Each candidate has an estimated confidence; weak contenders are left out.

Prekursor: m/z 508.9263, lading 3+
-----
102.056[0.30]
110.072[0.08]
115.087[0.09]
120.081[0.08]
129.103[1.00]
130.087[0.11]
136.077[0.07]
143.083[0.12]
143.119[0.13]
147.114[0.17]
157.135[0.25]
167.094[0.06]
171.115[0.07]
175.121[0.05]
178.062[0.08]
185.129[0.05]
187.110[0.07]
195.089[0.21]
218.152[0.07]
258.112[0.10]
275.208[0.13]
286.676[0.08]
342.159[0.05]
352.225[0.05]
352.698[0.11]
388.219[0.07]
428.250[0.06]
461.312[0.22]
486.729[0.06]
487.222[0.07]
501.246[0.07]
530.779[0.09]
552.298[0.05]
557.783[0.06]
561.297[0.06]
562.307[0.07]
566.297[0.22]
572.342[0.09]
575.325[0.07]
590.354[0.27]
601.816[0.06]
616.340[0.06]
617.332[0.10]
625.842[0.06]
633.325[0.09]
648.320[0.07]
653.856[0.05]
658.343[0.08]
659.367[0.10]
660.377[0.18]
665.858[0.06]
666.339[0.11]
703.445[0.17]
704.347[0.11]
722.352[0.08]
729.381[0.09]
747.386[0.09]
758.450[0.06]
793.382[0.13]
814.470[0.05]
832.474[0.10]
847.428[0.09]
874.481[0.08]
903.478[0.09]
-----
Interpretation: GHFKYVADM(ox)ELAK 99%
Modifications: oxidation on M9; Formula: C69H105N17O20S; Precursor mass error: +8.4 ppm; Cleavages seen: 6 of 12; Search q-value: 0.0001; Protein match: Uncharacterized ArCR, COG2043 (DEACI_1328, A0A8S0Y2D8); Protein positions: 96-108; Neutral mass: 1523.757 Da
Marked peaks:
-----
102.056[0.30] immonium E
110.072[0.08] immonium H
115.087[0.09] ?
120.081[0.08] immonium F
129.103[1.00] y1-H2O
130.087[0.11] y1-NH3
136.077[0.07] immonium Y
143.083[0.12] ?
143.119[0.13] ?
147.114[0.17] y1
157.135[0.25] ?
167.094[0.06] a2
171.115[0.07] ?
175.121[0.05] ?
178.062[0.08] ?
185.129[0.05] ?
187.110[0.07] ?
195.089[0.21] b2
218.152[0.07] y2
258.112[0.10] ?
275.208[0.13] ?
286.676[0.08] ?
342.159[0.05] b3
352.225[0.05] ?
352.698[0.11] ?
388.219[0.07] ?
428.250[0.06] ?
461.312[0.22] ?
486.729[0.06] ?
487.222[0.07] ?
501.246[0.07] ?
530.779[0.09] ?
552.298[0.05] ?
557.783[0.06] ?
561.297[0.06] ?
562.307[0.07] ?
566.297[0.22] ?
572.342[0.09] ?
575.325[0.07] ?
590.354[0.27] ?
601.816[0.06] ?
616.340[0.06] ?
617.332[0.10] ?
625.842[0.06] ?
633.325[0.09] b5
648.320[0.07] ?
653.856[0.05] ?
658.343[0.08] y6-CH4SO
659.367[0.10] ?
660.377[0.18] ?
665.858[0.06] ?
666.339[0.11] ?
703.445[0.17] ?
704.347[0.11] ?
722.352[0.08] ?
729.381[0.09] y7-CH4SO
747.386[0.09] ?
758.450[0.06] ?
793.382[0.13] y7
814.470[0.05] ?
832.474[0.10] ?
847.428[0.09] ?
874.481[0.08] ?
903.478[0.09] ?
-----
Apparently also in the isolation window: ALKDFEGKGNAAELESVKK (4+), giving 185.129: b2; 275.208: y2; 428.250: b4; 461.312: y4; 575.325: b5; 590.354: y5; 703.445: y6

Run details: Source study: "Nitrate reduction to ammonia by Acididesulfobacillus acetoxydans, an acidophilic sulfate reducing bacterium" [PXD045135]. Sample source (organism): Acididesulfobacillus acetoxydans. The proteins had been digested by trypsin. Instrument used: Orbitrap Exploris 480. Fragmentation used: HCD.